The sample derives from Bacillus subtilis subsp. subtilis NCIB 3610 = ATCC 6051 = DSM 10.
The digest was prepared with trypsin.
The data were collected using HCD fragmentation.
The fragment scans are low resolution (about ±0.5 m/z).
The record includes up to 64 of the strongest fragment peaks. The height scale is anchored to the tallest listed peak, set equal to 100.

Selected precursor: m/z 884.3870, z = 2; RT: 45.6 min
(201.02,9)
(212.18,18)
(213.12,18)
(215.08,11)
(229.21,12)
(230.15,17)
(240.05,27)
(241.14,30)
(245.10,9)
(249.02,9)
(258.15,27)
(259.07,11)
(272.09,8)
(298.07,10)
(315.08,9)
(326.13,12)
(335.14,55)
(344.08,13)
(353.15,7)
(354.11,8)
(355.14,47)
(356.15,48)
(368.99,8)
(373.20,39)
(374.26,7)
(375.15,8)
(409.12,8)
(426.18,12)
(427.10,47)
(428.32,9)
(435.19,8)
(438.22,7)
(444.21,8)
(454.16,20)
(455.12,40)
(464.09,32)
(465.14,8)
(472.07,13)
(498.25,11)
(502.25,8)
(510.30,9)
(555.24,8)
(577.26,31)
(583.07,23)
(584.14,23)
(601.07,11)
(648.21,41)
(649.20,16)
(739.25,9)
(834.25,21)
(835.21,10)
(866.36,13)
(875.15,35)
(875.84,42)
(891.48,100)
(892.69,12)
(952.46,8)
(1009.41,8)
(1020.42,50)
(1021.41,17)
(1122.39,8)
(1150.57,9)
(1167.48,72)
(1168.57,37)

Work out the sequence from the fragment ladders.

The neutral mass calculated from the precursor m/z 884.3870 and charge 2+ is 1766.759 Da.

Reading from the C-terminal end, the y series starts at water plus a proton (19.018):
y2 335.14: +316.12 = possibly C(+57.02) + R
y3 464.09: +128.95 = E
y4 577.26: +113.17 = L/I
y5 648.21: +70.95 = A
y6 834.25: +186.04 = W
y7 891.48: +57.23 = G
y8 1020.42: +128.94 = E
y9 1167.48: +147.06 = F
Step from the final y ion to the whole peptide (MH+): 600.29 = residues not identified by this step

b series, N-terminal end first, starting from the mass of a proton (1.007):
b2 258.15: +257.14 = possibly A + W, or C(+57.02) + P, or E + K/Q, or R + T
b3 373.20: +115.05 = D
b4 472.07: +98.87 = V
b5 601.07: +129.00 = E

That gives <257.14>DVEFEGWALE<316.12>; these steps do not settle the rest. Each L may be isoleucine.

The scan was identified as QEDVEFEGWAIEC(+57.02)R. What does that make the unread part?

257.14 Da is QE, whose residues add up to 257.101.
316.12 Da is C(+57.02)R, whose residues add up to 316.132.
Calculated mass 1766.757 Da; observed 1766.759 Da.

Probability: 99%
Ions assigned:
230.15,a2
240.05,b2-18
241.14,b2-17
258.15,b2
335.14,y2
355.14,b3-18
356.15,b3-17
373.20,b3
374.26,b3 13C
444.21,a4
454.16,b4-18
455.12,b4-17
464.09,y3
465.14,y3 13C
472.07,b4
577.26,y4
583.07,b5-18
601.07,b5
648.21,y5
649.20,y5 13C
834.25,y6
835.21,y6 13C
875.84,prec-18(2+)
891.48,y7
1020.42,y8
1021.41,y8 13C
1150.57,y9-17
1167.48,y9
1168.57,y9 13C